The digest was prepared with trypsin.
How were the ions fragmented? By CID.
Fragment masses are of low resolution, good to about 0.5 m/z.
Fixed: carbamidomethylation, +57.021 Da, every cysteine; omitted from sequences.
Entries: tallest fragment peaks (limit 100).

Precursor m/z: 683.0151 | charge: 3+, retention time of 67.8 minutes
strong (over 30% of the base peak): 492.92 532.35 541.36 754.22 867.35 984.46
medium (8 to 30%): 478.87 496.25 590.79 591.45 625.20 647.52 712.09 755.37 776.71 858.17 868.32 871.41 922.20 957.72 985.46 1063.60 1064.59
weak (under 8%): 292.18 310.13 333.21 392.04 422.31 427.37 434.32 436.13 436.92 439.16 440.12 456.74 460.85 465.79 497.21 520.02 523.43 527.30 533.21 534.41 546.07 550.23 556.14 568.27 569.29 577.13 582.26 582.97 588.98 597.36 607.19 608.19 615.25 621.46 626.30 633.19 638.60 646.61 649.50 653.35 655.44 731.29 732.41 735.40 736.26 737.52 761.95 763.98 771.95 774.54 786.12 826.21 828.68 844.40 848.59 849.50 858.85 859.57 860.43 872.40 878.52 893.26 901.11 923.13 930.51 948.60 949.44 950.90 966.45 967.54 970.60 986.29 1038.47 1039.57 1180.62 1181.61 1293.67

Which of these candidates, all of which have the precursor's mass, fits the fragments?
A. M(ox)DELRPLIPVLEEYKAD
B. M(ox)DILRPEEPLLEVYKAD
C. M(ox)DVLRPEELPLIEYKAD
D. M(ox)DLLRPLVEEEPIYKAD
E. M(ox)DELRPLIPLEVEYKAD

Candidate A.

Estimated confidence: secure, 99%
Labelled peaks: 333.21 is y3 +KAD; 496.25 is y4 +Y; 625.20 is y5 +E; 754.22 is y6 +E; 867.35 is y7 +L; 434.32 is y7^2; 532.35 is y9^2 +PV; 588.98 is y10^2 +I; 771.95 is y13^2 +RPL; 392.04 is b3 +M(ox)DE; 871.41 is b7; 436.13 is b7^2; 984.46 is b8 +I; 492.92 is b8^2; 541.36 is b9^2 +P; 1180.62 is b10 +V; 590.79 is b10^2; 647.52 is b11^2 +L; 712.09 is b12^2 +E; 776.71 is b13^2 +E; 858.17 is b14^2 +Y; 922.20 is b15^2 +K; 957.72 is b16^2 +A; 607.19 is y5-18; 736.26 is y6-18; 1063.60 is y9 or b9-18; 497.21 is y4+i; 608.19 is y5-18+i; 626.30 is y5+i; 755.37 is y6+i; 868.32 is y7+i; 872.40 is b7+i; 985.46 is b8+i; 1181.61 is b10+i